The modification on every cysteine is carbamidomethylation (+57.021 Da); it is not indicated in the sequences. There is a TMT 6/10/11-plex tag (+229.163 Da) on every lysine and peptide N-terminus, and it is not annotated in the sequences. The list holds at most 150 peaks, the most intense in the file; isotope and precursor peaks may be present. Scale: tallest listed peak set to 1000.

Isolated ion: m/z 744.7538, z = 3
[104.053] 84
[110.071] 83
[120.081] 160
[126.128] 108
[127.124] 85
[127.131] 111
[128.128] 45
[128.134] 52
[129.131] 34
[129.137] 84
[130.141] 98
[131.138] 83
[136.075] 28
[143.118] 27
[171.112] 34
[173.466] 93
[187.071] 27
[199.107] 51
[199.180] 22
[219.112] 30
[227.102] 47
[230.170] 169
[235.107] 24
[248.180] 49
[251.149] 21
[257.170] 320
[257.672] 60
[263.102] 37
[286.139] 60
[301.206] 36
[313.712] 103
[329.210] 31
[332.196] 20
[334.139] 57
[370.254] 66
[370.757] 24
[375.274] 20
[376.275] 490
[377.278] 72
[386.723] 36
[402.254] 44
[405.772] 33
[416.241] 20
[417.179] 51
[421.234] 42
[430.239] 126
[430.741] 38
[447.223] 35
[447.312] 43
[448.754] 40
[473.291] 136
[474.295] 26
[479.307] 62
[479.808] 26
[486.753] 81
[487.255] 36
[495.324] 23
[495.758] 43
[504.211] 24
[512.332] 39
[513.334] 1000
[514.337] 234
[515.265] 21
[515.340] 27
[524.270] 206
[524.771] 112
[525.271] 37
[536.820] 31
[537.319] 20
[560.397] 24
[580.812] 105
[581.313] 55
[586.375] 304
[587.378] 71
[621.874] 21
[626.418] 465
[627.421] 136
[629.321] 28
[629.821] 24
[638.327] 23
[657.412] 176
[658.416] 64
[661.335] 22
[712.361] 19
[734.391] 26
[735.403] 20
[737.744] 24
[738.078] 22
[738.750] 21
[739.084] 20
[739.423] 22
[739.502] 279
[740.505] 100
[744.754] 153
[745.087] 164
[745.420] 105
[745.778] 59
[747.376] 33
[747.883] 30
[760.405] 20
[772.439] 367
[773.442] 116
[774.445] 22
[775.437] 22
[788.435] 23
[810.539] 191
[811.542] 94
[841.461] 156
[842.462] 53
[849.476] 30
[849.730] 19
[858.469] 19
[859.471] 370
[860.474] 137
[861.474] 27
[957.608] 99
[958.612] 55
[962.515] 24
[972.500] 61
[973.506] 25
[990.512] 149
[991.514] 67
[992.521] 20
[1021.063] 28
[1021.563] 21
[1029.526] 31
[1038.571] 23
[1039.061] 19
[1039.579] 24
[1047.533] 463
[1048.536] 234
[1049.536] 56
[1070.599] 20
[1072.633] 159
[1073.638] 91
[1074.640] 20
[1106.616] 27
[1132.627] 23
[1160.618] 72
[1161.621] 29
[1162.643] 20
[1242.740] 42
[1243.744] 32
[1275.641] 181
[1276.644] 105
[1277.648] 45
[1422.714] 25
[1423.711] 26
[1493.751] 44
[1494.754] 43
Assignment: ATAIADSMGIDFALIHK
Posterior probability: 99%
Modifications: only the fixed ones
Molecular formula: C95[13C]8H168N22[15N]2O28S
Theoretical neutral mass: 2231.2390 Da
Precursor error: +0.3 ppm
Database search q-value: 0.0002
Protein match: ribose-phosphate diphosphokinase (CTHT_0004740, G0RXY6)
Residues: 272-288
Species: Chaetomium thermophilum
Stretches of unproven order: none
Identified fragments: imm M at 104.053, imm H at 110.071, imm F at 120.081, reporter ion at 126.128, reporter ion at 127.124, reporter ion at 127.131, reporter ion at 128.128, reporter ion at 128.134, reporter ion at 129.131, reporter ion at 129.137, reporter ion at 130.141, reporter ion at 131.138, int GI-CO at 143.118, int GI at 171.112, int AD at 187.071, int FA at 219.112, cleaved tag at 230.170, int DF-CO at 235.107, int IH at 251.149, y2++ at 257.170, y2++ M+1 at 257.672, int DF at 263.102, int GID at 286.139, b1 at 301.206, y3++ at 313.712, int FAL at 332.196, int DFA at 334.139, y4++ at 370.254, y4++ M+1 at 370.757, y1 at 376.275, y1 M+1 at 377.278, b2 at 402.254, y5++ at 405.772, int MGID at 417.179, int IDFA at 447.223, b3 at 473.291, b3 M+1 at 474.295, y6++ at 479.307, y6++ M+1 at 479.808, y2-H2O at 495.324, y2 at 513.334, y2 M+1 at 514.337, y2 M+2 at 515.340, y7++ at 536.820, y7++ M+1 at 537.319, b4 at 586.375, b4 M+1 at 587.378, y9++ at 621.874, y3 at 626.418, y3 M+1 at 627.421, b5 at 657.412, b5 M+1 at 658.416, y4 at 739.502, y4 M+1 at 740.505, precursor+++ at 744.754, precursor+++ M+1 at 745.087, precursor+++ M+2 at 745.420, b6 at 772.439, b6 M+1 at 773.442, b6 M+2 at 774.445, y5 at 810.539, y5 M+1 at 811.542, b7-H2O at 841.461, b7-H2O M+1 at 842.462, b7 at 859.471, b7 M+1 at 860.474, b7 M+2 at 861.474, y6 at 957.608, y6 M+1 at 958.612, a8 at 962.515, b8-H2O at 972.500, b8-H2O M+1 at 973.506, b8 at 990.512, b8 M+1 at 991.514, b8 M+2 at 992.521, b9-H2O at 1029.526, b9 at 1047.533, b9 M+1 at 1048.536, b9 M+2 at 1049.536, y7 at 1072.633, y7 M+1 at 1073.638, y7 M+2 at 1074.640, a10 at 1132.627, b10 at 1160.618, b10 M+1 at 1161.621, y9 at 1242.740, y9 M+1 at 1243.744, b11 at 1275.641, b11 M+1 at 1276.644, b11 M+2 at 1277.648, b12 at 1422.714, b12 M+1 at 1423.711, b13 at 1493.751, b13 M+1 at 1494.754

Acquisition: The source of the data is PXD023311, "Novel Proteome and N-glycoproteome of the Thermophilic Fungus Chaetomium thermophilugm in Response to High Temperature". Sample species: Thermochaetoides thermophila. Protease for the digest: trypsin. Spectra were recorded on Q Exactive Plus using HCD fragmentation.